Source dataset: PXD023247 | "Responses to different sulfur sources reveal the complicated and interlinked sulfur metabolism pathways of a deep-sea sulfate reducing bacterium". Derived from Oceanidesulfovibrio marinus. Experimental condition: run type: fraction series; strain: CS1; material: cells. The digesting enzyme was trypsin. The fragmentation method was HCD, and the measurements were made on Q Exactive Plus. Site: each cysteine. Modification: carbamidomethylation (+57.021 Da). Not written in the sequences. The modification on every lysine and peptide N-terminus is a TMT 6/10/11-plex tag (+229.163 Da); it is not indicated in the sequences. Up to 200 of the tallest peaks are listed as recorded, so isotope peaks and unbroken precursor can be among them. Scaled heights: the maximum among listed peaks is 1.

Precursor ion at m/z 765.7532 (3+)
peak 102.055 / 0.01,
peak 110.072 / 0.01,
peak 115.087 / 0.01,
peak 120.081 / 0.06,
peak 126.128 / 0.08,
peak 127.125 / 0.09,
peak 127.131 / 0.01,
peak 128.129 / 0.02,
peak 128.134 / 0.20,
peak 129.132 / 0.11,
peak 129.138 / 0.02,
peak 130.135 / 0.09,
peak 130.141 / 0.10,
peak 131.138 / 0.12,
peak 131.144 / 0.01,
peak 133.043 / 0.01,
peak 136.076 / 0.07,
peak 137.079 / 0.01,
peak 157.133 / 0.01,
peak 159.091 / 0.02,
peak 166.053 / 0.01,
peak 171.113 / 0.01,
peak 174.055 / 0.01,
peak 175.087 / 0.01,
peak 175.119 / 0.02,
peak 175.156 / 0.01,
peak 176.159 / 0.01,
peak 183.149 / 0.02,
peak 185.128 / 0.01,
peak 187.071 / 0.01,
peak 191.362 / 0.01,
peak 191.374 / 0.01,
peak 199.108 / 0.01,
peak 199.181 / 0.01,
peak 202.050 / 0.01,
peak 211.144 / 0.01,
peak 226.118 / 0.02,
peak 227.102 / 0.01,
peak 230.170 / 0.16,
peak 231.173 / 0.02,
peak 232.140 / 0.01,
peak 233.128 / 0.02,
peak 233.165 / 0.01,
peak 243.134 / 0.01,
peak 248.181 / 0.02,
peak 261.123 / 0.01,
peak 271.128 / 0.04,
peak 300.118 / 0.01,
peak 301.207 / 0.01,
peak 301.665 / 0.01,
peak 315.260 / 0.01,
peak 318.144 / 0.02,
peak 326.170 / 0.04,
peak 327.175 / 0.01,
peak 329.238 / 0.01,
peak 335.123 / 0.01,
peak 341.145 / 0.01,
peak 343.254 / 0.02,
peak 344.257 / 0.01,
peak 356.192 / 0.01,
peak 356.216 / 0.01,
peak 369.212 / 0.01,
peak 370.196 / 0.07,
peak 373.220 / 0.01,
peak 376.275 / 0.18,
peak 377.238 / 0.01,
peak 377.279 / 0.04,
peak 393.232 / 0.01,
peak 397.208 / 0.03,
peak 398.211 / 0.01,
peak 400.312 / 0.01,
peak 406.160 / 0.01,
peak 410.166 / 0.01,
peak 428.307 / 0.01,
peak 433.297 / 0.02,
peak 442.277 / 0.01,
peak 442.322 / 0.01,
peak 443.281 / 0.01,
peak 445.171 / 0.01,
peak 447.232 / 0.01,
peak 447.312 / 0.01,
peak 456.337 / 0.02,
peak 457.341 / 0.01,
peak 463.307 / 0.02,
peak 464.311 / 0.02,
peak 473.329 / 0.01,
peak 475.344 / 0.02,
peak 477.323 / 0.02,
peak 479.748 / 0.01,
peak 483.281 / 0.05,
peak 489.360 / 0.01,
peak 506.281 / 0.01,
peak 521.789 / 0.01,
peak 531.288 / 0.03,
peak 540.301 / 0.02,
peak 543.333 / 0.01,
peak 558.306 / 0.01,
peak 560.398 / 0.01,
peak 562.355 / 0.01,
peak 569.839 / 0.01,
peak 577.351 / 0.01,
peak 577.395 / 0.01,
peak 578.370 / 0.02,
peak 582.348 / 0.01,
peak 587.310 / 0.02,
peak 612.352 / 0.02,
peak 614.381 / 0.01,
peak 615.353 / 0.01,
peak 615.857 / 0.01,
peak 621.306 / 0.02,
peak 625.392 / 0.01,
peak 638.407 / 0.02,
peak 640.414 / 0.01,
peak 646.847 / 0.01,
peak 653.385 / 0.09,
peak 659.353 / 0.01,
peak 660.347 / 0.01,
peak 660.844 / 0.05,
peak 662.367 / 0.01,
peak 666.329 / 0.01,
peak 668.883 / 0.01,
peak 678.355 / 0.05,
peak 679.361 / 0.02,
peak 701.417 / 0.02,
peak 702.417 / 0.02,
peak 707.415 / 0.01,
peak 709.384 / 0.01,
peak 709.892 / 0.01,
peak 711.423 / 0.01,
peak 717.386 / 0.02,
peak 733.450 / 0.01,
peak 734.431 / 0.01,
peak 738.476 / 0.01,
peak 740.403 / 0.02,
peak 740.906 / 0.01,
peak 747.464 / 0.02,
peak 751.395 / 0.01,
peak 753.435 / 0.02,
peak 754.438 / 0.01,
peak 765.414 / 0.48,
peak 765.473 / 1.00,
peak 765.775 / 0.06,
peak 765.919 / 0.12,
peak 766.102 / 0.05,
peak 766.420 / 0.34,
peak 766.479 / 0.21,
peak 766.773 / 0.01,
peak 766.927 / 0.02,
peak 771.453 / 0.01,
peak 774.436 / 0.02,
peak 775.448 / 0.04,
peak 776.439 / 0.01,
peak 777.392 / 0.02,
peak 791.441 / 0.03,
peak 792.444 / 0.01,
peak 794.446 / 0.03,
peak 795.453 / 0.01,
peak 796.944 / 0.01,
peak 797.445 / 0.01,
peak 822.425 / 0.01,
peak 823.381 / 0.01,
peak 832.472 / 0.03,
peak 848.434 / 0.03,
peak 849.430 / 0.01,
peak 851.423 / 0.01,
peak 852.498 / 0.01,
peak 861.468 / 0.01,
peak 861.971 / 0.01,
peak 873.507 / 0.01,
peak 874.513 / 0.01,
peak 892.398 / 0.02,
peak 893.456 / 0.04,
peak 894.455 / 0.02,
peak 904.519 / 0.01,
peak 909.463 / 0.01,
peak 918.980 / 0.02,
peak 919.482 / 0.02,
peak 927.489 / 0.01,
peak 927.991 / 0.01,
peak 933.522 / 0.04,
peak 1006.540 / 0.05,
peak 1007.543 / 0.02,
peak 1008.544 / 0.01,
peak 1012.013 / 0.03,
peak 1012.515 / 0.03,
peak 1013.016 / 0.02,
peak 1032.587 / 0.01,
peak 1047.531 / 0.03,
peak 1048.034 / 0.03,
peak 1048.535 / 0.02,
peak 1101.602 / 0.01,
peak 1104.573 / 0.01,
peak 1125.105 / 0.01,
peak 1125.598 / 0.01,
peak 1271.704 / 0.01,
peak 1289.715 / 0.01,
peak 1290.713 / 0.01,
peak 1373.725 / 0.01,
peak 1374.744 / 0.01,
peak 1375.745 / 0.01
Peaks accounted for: y1 = 376.275 | y2 = 477.323 | y3 = 578.370 | y4 = 707.415 | y5 = 794.446 | y10 = 1289.715 | b1 = 329.238 | b4 = 558.306 | b5 = 659.353 | b6 = 822.425 | b7 = 893.456 | b8 = 1006.540 | y5-H2O = 776.439 | y8-H2O²⁺ = 531.288 | y10-H2O = 1271.704 | int. PLD = 326.170 | int. PLDA = 397.208 | E immonium = 102.055 | Y immonium = 136.076 | intact tag = 230.170 | reporter ion = 126.128 | reporter ion = 127.125 | reporter ion = 127.131 | reporter ion = 128.129 | reporter ion = 128.134 | reporter ion = 129.132 | reporter ion = 129.138 | reporter ion = 130.135 | reporter ion = 130.141 | reporter ion = 131.138 | reporter ion = 131.144 | Y immonium+i = 137.079 | intact tag+i = 231.173 | int. PLD+i = 327.175 | y1+i = 377.279 | int. PLDA+i = 398.211 | y5+i = 795.453 | b7+i = 894.455 | b8+i = 1007.543 | b8+2i = 1008.544 | y10+i = 1290.713
Peptide matches:
1. VGGDTYAIPLDAVSETTK (confidence 99%)
Modifications: only the fixed ones
Precursor error: -1.5 ppm
Matched intensity: 28%
Bonds covered: 11 of 17
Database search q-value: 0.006
Taxon: Oceanidesulfovibrio marinus
Measured neutral mass: 2294.238 Da